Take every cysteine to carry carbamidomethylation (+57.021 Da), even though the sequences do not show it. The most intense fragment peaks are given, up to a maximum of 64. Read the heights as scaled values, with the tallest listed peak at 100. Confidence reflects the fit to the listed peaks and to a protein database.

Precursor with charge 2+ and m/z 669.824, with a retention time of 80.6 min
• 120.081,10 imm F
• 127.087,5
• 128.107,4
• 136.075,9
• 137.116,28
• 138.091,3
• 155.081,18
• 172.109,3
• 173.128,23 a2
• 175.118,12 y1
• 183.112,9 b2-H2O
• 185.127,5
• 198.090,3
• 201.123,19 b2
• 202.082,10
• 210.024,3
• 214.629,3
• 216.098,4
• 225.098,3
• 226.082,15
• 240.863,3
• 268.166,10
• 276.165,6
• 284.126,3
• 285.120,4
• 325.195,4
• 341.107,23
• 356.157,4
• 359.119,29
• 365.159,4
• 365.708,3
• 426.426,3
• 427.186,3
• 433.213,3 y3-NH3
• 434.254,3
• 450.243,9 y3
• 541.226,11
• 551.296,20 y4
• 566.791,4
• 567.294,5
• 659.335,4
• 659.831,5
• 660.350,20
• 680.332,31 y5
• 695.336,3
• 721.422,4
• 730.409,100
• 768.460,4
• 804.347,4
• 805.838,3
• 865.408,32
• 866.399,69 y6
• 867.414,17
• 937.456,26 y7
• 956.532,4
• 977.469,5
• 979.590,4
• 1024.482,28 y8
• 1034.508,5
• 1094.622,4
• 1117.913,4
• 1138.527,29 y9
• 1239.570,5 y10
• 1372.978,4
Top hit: VTNSAWETFQR - 99%
Chemical formula: C59H87N17O19; Monoisotopic mass: 1337.6364 Da

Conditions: Source species: Homo sapiens. The sample: material: cultured cells; method: SILAC triplex (light, medium, heavy), Q Exactive HCD DDA; mixed cell types: embryonic stem cells, embryonic stem cell-derived MSC, bone marrow-derived MSC; extract: chromatin-bound protein fraction; fraction: 6. Acquired with HCD fragmentation.